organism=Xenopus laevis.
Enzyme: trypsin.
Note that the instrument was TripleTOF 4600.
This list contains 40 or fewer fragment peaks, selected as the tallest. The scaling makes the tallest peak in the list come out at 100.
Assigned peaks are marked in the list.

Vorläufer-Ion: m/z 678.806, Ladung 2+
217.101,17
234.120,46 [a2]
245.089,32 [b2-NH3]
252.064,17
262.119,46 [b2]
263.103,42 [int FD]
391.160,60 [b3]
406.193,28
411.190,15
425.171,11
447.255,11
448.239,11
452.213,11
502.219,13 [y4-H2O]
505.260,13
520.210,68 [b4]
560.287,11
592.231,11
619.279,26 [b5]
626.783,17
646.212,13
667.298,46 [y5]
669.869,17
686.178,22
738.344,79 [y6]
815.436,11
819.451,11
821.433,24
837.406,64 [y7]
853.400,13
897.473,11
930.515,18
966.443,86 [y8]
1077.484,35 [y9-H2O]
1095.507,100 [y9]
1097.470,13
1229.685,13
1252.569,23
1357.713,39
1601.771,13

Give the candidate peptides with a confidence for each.
NFEEVAFDEEK, 99%

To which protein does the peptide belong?
Protein disulfide-isomerase (p4hb.S, Q7SY98), residues 376 to 386.

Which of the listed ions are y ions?
y5, y6, y7, y8 and y9.

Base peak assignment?
m/z: 1095.507 | Ion: y9 | Description: the last 9 residues (EEVAFDEEK), charge 1+